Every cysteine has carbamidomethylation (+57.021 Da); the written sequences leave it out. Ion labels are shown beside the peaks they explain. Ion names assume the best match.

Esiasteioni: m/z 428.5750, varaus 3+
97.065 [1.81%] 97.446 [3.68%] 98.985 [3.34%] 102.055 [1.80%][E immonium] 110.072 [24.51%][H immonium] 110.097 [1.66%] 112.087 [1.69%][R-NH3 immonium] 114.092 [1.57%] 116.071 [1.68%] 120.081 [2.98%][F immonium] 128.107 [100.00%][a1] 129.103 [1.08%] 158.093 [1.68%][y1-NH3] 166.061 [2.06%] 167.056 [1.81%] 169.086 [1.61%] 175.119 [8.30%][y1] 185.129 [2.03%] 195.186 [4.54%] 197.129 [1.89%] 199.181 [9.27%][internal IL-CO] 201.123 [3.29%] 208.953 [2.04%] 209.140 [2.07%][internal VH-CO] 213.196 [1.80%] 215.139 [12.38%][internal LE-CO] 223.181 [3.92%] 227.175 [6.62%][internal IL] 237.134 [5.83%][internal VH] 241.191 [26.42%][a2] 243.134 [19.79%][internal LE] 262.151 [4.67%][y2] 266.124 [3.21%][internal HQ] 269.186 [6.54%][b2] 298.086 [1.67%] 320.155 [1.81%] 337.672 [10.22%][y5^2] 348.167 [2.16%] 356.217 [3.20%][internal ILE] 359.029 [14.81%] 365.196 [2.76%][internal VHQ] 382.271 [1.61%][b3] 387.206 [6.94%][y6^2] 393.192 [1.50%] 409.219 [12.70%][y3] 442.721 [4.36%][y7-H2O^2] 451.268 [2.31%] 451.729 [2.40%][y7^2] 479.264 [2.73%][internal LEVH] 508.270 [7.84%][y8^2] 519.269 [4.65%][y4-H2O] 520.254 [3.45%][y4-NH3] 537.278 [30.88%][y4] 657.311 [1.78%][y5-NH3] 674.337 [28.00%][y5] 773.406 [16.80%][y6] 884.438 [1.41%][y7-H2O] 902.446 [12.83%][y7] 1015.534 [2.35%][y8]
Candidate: (ac)-LILEVHQFSR
Assignment confidence: high, 85%
Not ruled out: none of these [very low, 15%]
Theoretical neutral mass: 1282.7034 Da | Precursor error: -0.2 ppm | Cleavages seen: 8 of 9 | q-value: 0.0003 | Neutral mass: 1282.703 Da | Residues the ladder does not order: L1-I2

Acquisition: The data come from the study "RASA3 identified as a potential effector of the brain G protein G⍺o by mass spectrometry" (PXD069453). Biological source: Mus musculus. The sample: material: whole brain lysate immunoprecipitate; treatment: anti-Gαo IP, GDP; dose: 100 µM nucleotide; extract: gel plug in-gel tryptic digest. Peptides were generated by digestion with trypsin. Mass spectrometer Q Exactive Plus, fragmentation HCD.